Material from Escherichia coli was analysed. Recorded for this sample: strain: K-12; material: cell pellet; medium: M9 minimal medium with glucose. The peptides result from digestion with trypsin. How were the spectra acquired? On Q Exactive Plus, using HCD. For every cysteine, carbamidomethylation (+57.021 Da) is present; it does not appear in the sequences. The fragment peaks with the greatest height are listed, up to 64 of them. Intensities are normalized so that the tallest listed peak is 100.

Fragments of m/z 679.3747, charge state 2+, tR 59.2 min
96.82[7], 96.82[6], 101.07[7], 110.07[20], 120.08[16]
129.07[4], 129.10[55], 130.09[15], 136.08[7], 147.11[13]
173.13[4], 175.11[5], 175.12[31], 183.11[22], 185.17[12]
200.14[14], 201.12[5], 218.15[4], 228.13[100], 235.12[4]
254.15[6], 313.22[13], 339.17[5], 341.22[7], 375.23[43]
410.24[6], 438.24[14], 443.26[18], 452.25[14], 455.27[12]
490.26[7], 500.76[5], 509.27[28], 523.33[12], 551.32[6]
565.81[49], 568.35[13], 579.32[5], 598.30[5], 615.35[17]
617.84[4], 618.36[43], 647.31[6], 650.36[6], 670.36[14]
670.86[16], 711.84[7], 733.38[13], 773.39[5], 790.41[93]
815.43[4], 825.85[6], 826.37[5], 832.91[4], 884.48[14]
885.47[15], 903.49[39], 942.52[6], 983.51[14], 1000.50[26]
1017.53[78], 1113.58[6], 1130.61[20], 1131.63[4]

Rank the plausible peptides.
* AGVLNLGDKDLSR | 0.99

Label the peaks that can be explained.
228.13: b(3), 790.41: y(7), 1017.53: y(9), 565.81: y(10)(2+), 618.36: y(5), 375.23: y(3), 903.49: y(8), 175.12: y(1), 509.27: y(9)(2+), 1000.50: y(9)-17, 183.11: int. LS-18, 1130.61: y(10), 615.35: y(11)(2+), 670.86: precursor-17(2+), 885.47: y(8)-18, 452.25: y(8)(2+), 200.14: a(3), 983.51: b(10), 438.24: b(5)-17, 733.38: y(6), 313.22: a(4), 568.35: b(6), 455.27: b(5), 101.07: a(2), 341.22: b(4), 490.26: y(4), 551.32: b(6)-17, 1113.58: y(10)-17, 500.76: y(9)-17(2+), 201.12: int. LS, 773.39: y(7)-17, 129.07: b(2), 173.13: int. LS-28

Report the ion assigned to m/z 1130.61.
The m/z 1130.61 peak is y(10), meaning the last 10 residues (LNLGDKDLSR), charge 1+.

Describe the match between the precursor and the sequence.
Referenced to the computed m/z of 679.3753, the error is -0.9 ppm.

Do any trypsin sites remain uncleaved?
The sequence shows 1: after K9.

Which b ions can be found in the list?
b2, b3, b4, b5, b6 and b10.